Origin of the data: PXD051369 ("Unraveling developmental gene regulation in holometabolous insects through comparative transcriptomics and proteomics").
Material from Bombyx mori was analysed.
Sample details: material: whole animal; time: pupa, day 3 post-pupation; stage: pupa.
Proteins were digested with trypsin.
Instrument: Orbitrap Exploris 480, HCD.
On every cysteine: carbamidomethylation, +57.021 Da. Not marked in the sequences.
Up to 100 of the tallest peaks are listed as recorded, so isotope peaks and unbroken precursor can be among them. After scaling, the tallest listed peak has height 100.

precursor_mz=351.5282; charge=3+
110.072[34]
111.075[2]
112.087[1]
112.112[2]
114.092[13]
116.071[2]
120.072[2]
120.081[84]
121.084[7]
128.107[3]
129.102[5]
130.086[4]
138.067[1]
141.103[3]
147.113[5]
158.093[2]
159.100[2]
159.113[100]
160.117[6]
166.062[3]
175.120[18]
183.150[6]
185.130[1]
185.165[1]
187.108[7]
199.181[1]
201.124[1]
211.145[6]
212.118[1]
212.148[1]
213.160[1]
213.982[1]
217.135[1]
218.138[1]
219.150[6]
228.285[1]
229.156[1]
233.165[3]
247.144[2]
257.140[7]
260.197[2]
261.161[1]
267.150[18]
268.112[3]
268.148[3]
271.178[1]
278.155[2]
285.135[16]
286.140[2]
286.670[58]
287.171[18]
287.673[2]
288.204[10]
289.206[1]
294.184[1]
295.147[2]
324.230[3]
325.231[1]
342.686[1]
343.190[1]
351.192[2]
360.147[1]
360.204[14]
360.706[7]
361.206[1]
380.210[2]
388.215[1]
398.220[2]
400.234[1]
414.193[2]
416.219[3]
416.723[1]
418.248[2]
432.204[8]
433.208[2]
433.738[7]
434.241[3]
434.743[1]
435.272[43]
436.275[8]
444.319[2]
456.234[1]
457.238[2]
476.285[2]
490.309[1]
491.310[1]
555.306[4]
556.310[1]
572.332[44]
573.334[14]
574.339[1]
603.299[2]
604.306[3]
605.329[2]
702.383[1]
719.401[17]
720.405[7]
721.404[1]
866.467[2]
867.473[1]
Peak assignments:
y1 +R	175.120
y2 +I	288.204
y3 +F	435.272
y4 +H	572.332
y4²⁺	286.670
y5 +F	719.401
y5²⁺	360.204
y6 +F	866.467
y6²⁺	433.738
b2 +SV	187.108
y1-NH3	158.093
y2-NH3	271.178
y3-NH3	418.248
y4-NH3	555.306
y4-NH3²⁺	278.155
a2	159.113
int(VF-CO)	219.150
int(FI-CO)	233.165
int(VF)	247.144
int(FH-CO)	257.140
int(FI)	261.161
int(FF-CO)	267.150
int(FH)	285.135
int(FF)	295.147
int(HFI)	398.220
int(FFH)	432.204
imm(H)	110.072
imm(R-NH3)	112.087
imm(F)	120.081
imm(H) iso1	111.075
imm(F) iso1	121.084
a2 iso1	160.117
int(FH) iso1	286.140
y4²⁺ iso1	287.171
y4²⁺ iso2	287.673
y2 iso1	289.206
y5²⁺ iso1	360.706
y5²⁺ iso2	361.206
int(FFH) iso1	433.208
y6²⁺ iso1	434.241
y6²⁺ iso2	434.743
y3 iso1	436.275
y4-NH3 iso1	556.310
y4 iso1	573.334
y4 iso2	574.339
y5 iso1	720.405
y5 iso2	721.404
y6 iso1	867.473
Sequence: SVFFHFIR (prob. 99%)
Modified residues: none; Chemical formula: C53H73N13O10; Monoisotopic mass: 1051.5603 Da; Mass error: +2.3 ppm; Bond coverage: 6 of 7; Protein: Protein AAR2 homolog (101737610, A0A8R2AN53); Species: Bombyx mori